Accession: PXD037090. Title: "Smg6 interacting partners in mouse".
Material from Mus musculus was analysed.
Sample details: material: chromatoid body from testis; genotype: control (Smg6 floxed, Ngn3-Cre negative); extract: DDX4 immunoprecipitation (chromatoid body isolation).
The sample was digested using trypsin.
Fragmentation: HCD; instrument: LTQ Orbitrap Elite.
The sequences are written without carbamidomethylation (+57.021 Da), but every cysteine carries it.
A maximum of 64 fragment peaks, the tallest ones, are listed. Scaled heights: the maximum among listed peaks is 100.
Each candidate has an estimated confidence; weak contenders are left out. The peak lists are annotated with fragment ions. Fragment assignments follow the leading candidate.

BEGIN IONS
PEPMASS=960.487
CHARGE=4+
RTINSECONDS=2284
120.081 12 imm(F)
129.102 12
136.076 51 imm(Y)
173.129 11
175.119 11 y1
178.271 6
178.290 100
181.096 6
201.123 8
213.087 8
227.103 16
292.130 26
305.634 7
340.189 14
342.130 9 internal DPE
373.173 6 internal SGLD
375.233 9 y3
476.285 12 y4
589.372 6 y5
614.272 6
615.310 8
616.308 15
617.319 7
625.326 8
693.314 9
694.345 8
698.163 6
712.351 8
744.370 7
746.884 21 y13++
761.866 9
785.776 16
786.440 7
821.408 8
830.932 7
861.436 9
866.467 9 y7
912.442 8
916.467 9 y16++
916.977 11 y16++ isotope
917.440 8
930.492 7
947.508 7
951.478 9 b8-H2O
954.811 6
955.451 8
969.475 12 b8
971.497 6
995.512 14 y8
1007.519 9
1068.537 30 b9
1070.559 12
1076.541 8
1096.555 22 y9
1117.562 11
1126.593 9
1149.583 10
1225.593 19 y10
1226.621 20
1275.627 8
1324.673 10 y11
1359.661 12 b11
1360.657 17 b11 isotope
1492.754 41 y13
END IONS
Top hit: IPFETFAYVYQYLSGLDPELPAVETENYLTSLR (confidence 0.90)
Modifications: none
Formula: C180H264N38O55
Bonds covered: 14 of 32
Neutral mass: 3837.919 Da
Residues whose order the peaks leave open: I1-Y8, Y10-Q11, Y12-D17, P18-L20, P21-A22, N27-Y28, S31-L32